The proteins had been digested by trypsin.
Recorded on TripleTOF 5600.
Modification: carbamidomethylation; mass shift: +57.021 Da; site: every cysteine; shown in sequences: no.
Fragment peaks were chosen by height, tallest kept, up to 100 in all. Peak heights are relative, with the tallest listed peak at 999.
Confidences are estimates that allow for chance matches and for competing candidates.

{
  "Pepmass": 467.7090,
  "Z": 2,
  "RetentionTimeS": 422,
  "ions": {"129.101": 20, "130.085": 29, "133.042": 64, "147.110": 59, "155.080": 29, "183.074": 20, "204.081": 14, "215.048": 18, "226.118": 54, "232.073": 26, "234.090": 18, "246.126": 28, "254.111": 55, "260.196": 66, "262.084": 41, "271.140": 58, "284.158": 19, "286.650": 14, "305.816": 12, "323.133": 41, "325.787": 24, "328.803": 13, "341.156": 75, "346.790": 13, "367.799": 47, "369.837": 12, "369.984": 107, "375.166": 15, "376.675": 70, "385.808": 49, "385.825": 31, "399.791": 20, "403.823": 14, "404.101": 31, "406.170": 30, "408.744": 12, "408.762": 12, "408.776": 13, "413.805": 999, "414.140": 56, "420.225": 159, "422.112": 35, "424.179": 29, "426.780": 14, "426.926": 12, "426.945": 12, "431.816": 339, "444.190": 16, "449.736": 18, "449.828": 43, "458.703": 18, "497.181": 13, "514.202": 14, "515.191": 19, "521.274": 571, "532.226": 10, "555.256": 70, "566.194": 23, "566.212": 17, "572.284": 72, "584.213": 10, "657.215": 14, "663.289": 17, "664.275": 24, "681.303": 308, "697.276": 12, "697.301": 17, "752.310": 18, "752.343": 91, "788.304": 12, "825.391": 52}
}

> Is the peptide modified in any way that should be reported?
Yes, this peptide carries cyclisation to pyroglutamate on the N-terminus.

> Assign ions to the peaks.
{"147.110": "y(1)", "260.196": "y(2)", "420.225": "y(3)", "521.274": "y(4)", "681.303": "y(5)", "341.156": "y(5) 2+", "752.343": "y(6)", "376.675": "y(6) 2+", "183.074": "b(2)", "254.111": "b(3)", "414.140": "b(4)", "515.191": "b(5)", "788.304": "b(7)", "129.101": "y(1)-H2O", "130.085": "y(1)-NH3", "663.289": "y(5)-H2O", "664.275": "y(5)-NH3", "497.181": "b(5)-H2O", "657.215": "b(6)-H2O", "155.080": "a(2)", "226.118": "a(3)", "458.703": "p-H2O 2+", "375.166": "internal TCL", "404.101": "internal CTC-H2O", "422.112": "internal CTC", "133.042": "imm(C(cam))"}

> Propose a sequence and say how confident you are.
(-17.03)-QAACTCLK - very high

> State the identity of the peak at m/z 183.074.
m/z: 183.074 | Ion: b(2) | Description: the first 2 residues (QA), charge 1+

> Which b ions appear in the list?
b2, b3, b4, b5 and b7.

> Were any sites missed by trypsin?
No, none.

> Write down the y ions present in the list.
y1, y2, y3, y4, y5 and y6.